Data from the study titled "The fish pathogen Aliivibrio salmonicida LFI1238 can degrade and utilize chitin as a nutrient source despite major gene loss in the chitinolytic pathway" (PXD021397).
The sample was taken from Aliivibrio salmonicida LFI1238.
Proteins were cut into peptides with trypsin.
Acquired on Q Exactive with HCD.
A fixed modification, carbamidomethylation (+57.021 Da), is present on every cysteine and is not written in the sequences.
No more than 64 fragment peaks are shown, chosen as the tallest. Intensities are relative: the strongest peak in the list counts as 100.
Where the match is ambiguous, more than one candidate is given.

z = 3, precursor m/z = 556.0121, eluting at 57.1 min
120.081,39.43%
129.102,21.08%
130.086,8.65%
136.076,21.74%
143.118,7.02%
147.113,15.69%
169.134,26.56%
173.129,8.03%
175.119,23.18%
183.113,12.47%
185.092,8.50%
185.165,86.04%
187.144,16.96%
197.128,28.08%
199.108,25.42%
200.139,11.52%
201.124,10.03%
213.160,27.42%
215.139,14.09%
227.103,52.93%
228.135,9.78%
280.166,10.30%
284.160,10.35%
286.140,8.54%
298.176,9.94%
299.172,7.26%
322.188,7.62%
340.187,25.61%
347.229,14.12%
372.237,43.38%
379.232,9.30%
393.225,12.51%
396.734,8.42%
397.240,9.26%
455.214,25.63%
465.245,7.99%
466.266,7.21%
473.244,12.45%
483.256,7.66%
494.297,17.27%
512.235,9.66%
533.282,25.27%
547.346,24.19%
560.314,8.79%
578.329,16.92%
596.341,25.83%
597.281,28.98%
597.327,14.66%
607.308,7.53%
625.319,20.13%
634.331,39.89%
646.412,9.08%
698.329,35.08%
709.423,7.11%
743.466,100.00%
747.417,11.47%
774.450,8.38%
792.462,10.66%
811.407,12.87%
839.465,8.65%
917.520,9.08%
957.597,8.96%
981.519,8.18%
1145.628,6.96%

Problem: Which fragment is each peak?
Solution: y1 +K at 147.113; y3 +SL at 347.229; y5 +SL at 547.346; y6 +V at 646.412; y7 +P at 743.466; y7(2+) at 372.237; y9 +TL at 957.597; b2 +QV at 228.135; b3 +A at 299.172; b5 +PS at 483.256; b6 +L at 596.341; b7 +L at 709.423; y1-H2O at 129.102; y1-NH3 at 130.086; b5-H2O at 465.245; b6-H2O at 578.329; b8-H2O at 792.462; a2 at 200.139; internal-PSL-H2O at 280.166; internal-PVS at 284.160; internal-PSL at 298.176

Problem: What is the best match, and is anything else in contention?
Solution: QVAPSLLTLPVSLSLK
How sure: confident, 99%

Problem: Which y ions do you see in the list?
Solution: y1, y3, y5, y6, y7 and y9.

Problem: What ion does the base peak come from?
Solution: The ion at m/z 743.466 is y7, corresponding to the last 7 residues (PVSLSLK), charge 1+.

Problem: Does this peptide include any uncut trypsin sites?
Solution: None present.